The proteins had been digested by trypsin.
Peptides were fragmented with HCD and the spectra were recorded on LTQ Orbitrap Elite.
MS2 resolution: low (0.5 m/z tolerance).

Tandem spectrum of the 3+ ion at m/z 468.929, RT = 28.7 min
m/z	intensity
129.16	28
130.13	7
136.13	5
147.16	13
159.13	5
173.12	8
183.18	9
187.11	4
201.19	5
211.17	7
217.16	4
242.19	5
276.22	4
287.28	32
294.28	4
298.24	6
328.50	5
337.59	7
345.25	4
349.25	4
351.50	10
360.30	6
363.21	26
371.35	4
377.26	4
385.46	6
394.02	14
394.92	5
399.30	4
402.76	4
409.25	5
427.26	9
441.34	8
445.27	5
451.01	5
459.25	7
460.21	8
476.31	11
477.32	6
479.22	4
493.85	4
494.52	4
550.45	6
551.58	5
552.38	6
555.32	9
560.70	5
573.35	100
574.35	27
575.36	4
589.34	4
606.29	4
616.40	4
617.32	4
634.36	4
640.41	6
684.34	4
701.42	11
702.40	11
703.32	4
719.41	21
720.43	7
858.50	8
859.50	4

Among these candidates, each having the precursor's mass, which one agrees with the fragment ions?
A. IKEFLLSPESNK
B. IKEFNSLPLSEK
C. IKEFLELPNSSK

Answer: B

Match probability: 99%
Matched peaks:
y1-H2O	129.16
y1	147.16
b2	242.19
y2	276.22
y5++	287.28
y3-H2O	345.25
b6-H2O++	351.50
b6++	360.30
y3	363.21
b3	371.35
y4-NH3	459.25
y4	476.31
y5-H2O	555.32
y5	573.35
y5 iso1	574.35
b6-H2O	701.42
b6-NH3	702.40
b6-NH3 iso1	703.32
b6	719.41
b6 iso1	720.43